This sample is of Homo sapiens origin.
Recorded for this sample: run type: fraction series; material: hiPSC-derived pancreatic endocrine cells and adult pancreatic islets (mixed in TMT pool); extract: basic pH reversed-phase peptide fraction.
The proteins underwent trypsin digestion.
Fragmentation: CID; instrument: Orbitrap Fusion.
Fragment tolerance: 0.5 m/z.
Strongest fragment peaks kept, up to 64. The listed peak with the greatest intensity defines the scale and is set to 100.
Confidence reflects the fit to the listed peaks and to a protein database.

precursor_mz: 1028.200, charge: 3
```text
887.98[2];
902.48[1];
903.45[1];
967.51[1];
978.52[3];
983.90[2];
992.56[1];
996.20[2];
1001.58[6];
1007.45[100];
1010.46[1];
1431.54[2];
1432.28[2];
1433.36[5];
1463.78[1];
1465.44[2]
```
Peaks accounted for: none made
Match: (+229.16)-EK(+229.16)LQEEM(+15.99)LQREEAENTLQSFR
Certainty: 0.60
Not ruled out: none found
Observed mass: 3081.578 Da